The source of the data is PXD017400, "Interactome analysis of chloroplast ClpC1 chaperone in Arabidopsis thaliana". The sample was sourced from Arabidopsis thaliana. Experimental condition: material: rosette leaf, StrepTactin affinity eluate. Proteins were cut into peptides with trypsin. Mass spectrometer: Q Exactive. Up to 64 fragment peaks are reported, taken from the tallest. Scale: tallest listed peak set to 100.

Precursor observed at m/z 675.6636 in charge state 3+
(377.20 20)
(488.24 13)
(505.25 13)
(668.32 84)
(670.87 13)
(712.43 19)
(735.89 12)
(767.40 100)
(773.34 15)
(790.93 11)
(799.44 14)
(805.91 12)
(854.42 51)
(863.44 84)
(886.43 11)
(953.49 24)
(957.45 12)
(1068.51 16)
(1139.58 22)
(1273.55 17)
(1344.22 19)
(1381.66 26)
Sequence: DAIDTKNQADSVVYQTEK
Probability: 90%
PTMs: none
Calculated monoisotopic mass: 2023.9698 Da
Matched intensity: 59%
Cleavages seen: 8 of 17
Precursor neutral mass: 2023.969 Da
Residues the ladder does not order: D1-D4, T5-K6, N7-Q8, S11-V12, Q15-K18
Assigned peaks:
- 488.24: y4-NH3
- 505.25: y4
- 668.32: y5
- 767.40: y6
- 805.91: y14^2+
- 854.42: y15-H2O^2+
- 886.43: b8
- 953.49: y8
- 957.45: b9
- 1068.51: y9
- 1381.66: y12